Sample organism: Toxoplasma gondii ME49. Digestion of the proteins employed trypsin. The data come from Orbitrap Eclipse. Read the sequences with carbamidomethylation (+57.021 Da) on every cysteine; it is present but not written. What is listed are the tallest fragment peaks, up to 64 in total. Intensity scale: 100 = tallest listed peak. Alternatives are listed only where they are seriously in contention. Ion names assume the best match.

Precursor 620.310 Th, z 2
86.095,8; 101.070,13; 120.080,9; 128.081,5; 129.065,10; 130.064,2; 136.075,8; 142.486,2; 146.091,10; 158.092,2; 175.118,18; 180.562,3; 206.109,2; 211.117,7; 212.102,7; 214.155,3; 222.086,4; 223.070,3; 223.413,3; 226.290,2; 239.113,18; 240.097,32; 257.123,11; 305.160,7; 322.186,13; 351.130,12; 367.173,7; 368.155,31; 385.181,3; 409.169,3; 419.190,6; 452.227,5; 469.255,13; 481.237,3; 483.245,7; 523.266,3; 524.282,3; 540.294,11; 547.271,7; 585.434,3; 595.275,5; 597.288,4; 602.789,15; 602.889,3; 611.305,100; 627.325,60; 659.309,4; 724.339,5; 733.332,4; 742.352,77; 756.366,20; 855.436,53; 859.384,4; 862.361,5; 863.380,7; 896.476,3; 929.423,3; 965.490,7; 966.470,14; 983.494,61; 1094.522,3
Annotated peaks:
86.095 → imm(L/I)
101.070 → a1
120.080 → imm(F)
158.092 → y1-NH3
175.118 → y1
239.113 → b2-H2O
240.097 → b2-NH3
257.123 → b2
305.160 → y2-NH3
322.186 → y2
367.173 → b3-H2O
368.155 → b3-NH3
385.181 → b3
452.227 → y3-NH3
469.255 → y3
481.237 → b4-NH3
483.245 → y8-H2O++
523.266 → y4-NH3
540.294 → y4
547.271 → y9-H2O++
611.305 → precursor-H2O++
627.325 → y5
724.339 → y6-H2O
742.352 → y6
855.436 → y7
965.490 → y8-H2O
966.470 → y8-NH3
983.494 → y8
1094.522 → y9-NH3
Leading candidate: QQQLDSAFFR
Reliability: confident
Modifications: none
Formula: C55H82N16O17
Intensity explained: 77%
Species: Toxoplasma gondii
Measured neutral mass: 1238.605 Da